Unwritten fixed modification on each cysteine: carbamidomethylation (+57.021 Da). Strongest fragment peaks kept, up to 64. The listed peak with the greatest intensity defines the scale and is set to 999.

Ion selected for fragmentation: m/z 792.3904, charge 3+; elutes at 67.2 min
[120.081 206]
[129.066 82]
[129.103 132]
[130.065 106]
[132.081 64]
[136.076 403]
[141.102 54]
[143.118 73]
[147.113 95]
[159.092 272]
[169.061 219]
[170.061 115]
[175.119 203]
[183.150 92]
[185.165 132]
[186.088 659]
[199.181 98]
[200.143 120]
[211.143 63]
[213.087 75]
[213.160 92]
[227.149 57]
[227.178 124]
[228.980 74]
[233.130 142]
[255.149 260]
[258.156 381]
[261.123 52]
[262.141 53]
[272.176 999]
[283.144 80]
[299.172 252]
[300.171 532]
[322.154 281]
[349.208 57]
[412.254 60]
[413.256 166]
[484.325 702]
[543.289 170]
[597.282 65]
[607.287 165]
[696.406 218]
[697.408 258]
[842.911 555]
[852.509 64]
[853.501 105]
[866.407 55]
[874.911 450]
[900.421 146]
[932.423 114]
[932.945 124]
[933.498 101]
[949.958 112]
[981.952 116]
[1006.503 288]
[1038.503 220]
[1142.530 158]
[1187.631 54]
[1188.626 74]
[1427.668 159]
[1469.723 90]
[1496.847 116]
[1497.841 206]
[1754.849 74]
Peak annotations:
175.119  y1
322.154  y2
607.287  y5
597.282  y10²⁺
874.911  y15²⁺
932.423  y16²⁺
981.952  y17²⁺
1038.503  y18²⁺
300.171  b2
413.256  b3
258.156  y2-CH4SO
543.289  y5-CH4SO
842.911  y15-CH4SO²⁺
900.421  y16-CH4SO²⁺
949.958  y17-CH4SO²⁺
1006.503  y18-CH4SO²⁺
272.176  a2
159.092  Imm-W
Suggested sequence: WILVDPLTEDSVREN(+0.98)GIDM(+15.99)R
Assignment confidence: 85%
Other possibilities: none found
Elemental formula: C102H163N27O36S
Bonds covered: 8 of 19
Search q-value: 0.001
Measured neutral mass: 2374.149 Da
Residues the ladder does not order: W1-I2, P6-D10, S11-N15, G16-D18

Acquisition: Conditions of this sample: organism: Metallosphaera javensis; material: whole cells; treatment: none (host monoculture). Proteins were digested with trypsin. The measurements used Orbitrap Exploris 480 as the mass spectrometer and HCD for fragmentation.